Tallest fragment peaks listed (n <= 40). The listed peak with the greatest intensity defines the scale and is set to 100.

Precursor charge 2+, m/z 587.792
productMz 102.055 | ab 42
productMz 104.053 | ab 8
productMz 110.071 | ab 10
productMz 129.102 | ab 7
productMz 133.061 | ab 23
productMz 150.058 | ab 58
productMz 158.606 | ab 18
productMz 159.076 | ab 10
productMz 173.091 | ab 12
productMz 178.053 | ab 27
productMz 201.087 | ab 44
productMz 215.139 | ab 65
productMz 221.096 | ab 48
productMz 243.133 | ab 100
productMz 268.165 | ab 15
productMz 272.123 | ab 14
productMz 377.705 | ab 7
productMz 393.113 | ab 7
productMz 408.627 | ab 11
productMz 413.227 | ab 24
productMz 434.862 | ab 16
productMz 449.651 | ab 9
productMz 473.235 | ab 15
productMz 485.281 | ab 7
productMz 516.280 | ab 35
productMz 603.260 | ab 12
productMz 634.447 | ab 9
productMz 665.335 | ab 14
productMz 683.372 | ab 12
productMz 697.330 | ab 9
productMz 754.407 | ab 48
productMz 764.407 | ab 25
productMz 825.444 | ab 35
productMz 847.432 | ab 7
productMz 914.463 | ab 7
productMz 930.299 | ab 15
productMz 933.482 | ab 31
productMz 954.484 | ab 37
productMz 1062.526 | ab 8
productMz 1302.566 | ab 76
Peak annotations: 150.058 y1 +M, 221.096 y2 +A, 159.076 b2 +SA, 473.235 b5 +DKA, 683.372 b7 +PL, 754.407 b8 +A, 377.705 b8++, 825.444 b9 +A, 413.227 b9++, 954.484 b10 +E, 272.123 internal AAE, 102.055 imm(E), 104.053 imm(M)
Suggested sequence: SADKAPLAAEAM, probability 99%
Modified residues: none | Molecular formula: C49H83N13O18S | Theoretical neutral mass: 1173.5700 Da | Backbone bonds with an ion: 7 of 11 | Organism: Escherichia coli | Observed mass: 1173.569 Da | Order not fixed by the main ion series: S1-A2, D3-A5, P6-L7

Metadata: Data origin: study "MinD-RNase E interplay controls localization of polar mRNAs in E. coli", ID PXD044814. The sample originates from Escherichia coli. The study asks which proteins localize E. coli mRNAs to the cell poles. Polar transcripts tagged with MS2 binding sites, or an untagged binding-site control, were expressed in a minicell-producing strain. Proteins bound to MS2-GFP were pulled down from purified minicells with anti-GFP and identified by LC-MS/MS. Experimental condition: strain: chi1488 (minicell-producing); material: minicells (cell poles); extract: anti-GFP pull-down of MS2-GFP-bound RNA, on-bead tryptic digest. Enzyme: trypsin. What were the spectra measured on? Q Exactive Plus. Processing: isotope clusters collapsed and converted to charge 1; other peaks left as measured.